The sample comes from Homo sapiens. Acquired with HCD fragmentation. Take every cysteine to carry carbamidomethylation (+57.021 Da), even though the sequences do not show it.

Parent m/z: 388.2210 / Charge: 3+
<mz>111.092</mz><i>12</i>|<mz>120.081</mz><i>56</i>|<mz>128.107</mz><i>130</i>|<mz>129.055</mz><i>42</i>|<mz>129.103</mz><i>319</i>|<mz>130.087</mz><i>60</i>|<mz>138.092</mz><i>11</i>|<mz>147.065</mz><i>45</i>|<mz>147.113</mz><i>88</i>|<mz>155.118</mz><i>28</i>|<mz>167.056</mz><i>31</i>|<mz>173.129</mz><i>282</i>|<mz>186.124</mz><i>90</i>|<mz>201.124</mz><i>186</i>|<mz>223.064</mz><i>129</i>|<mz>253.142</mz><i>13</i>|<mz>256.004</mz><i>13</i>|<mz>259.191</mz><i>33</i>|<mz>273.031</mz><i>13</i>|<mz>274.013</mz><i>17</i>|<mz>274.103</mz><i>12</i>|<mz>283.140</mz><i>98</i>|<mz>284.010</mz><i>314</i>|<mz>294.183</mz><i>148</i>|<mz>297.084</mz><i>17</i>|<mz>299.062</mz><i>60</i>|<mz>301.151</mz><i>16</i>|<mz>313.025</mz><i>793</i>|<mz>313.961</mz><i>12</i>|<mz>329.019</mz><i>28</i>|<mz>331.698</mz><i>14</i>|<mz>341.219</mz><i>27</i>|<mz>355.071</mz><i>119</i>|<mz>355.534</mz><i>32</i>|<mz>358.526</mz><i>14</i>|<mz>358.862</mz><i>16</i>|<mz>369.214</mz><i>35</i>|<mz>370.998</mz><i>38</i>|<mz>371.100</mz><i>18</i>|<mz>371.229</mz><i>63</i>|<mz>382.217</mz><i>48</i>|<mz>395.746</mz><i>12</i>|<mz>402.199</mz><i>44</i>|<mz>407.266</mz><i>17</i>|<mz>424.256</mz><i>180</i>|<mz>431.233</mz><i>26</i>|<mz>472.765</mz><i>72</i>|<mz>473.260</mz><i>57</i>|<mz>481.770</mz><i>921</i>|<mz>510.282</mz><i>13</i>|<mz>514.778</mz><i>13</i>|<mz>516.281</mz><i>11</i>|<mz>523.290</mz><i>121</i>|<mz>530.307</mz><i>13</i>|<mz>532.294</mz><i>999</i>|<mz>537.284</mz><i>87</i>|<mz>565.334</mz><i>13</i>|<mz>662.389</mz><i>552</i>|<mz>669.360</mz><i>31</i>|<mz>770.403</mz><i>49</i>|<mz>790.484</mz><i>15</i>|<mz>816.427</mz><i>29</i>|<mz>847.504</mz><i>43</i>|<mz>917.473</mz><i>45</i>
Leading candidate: VTN[Deamidated]GKPSAIFK - secure, 99%
Intensity explained: 64%
Protein: Protein Hikeshi (HIKESHI, Q53FT3)
Observed mass: 1161.641 Da
Ion assignments: imm. F = 120.081 | y1-H2O = 129.103 | y1-NH3 = 130.087 | y1 = 147.113 | a2 = 173.129 | int GK = 186.124 | b2 = 201.124 | int TN[Deamidated]G = 274.103 | y2 = 294.183 | int N[Deamidated]GK = 301.151 | y6++ = 331.698 | int PSAI = 369.214 | prec-H2O+++ = 382.217 | y7++ = 395.746 | int TN[Deamidated]GK = 402.199 | y3 = 407.266 | y8++ = 424.256 | y9-H2O++ = 472.765 | y9-NH3++ = 473.260 | y9++ = 481.770 | int PSAIF = 516.281 | y10-H2O++ = 523.290 | y10++ = 532.294 | y5 = 565.334 | y6 = 662.389 | y7 = 790.484 | y8 = 847.504